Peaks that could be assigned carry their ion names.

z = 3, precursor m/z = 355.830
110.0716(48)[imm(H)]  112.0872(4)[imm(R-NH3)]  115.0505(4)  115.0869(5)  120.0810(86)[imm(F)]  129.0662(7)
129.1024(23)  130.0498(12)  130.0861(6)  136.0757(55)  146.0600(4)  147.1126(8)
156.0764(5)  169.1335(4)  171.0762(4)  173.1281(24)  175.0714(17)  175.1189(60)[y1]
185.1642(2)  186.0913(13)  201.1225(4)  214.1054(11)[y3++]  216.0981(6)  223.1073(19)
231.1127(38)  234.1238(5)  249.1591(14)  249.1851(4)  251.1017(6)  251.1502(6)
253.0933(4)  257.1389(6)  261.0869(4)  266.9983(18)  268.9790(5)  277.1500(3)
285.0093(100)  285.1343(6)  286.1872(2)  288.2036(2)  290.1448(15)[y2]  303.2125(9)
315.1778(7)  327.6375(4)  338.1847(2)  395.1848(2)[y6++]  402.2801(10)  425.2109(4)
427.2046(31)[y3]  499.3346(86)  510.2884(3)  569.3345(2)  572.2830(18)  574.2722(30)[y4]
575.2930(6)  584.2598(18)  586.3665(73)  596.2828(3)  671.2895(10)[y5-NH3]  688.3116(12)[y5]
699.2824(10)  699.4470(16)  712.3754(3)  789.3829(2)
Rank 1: EFTNFHDR
P(correct): 0.99
Runners-up: none close
Molecular formula: C47H64N14O15
Theoretical neutral mass: 1064.4676 Da
Explained intensity: 30%
Cleavages seen: 6 of 7
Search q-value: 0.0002
Protein match: Cytochrome P450 6k1 (552418, A0A7M7R984)
Measured neutral mass: 1064.468 Da
Residues whose order the peaks leave open: E1-F2
Probable second peptide in the scan: DSYLSPVKR (3+, m/z 355.53): 303.2125 -> y2, 402.2801 -> y3, 499.3346 -> y4, 586.3665 -> y5, 699.4470 -> y6

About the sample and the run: The analysed material came from Apis mellifera. The proteins had been digested by trypsin. Source instrument: Q Exactive.